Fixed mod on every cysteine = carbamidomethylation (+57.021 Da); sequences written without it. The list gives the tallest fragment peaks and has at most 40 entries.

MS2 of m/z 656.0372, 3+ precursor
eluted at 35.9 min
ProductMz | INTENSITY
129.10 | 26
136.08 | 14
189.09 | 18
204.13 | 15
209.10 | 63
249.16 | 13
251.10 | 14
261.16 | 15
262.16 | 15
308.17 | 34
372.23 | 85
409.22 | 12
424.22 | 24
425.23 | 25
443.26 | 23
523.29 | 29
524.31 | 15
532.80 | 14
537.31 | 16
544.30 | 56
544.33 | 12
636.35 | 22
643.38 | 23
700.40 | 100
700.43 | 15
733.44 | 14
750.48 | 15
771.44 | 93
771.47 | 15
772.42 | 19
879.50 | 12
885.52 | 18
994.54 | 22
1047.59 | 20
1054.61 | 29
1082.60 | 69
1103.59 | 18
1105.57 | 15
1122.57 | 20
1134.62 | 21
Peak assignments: {"y2": 204.13, "y4": 372.23, "y5": 443.26, "y6": 544.30, "y7": 643.38, "y8": 700.40, "y9": 771.44, "y11": 1047.59, "y12": 1134.62, "y18²⁺": 879.50, "b2": 209.10, "b3": 308.17, "b4": 409.22, "b5": 537.31, "b7": 733.44, "b10": 1082.60, "y1-H2O": 129.10, "b10-H2O²⁺": 532.80, "a10": 1054.61, "immonium Y": 136.08}
Sequence: AHVTKPVVSYIAGVTAPAGK [firm]
Bonds covered: 15 of 19
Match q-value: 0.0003
Measured neutral mass: 1965.090 Da

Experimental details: The digesting enzyme was trypsin. Spectra were acquired on Orbitrap Fusion.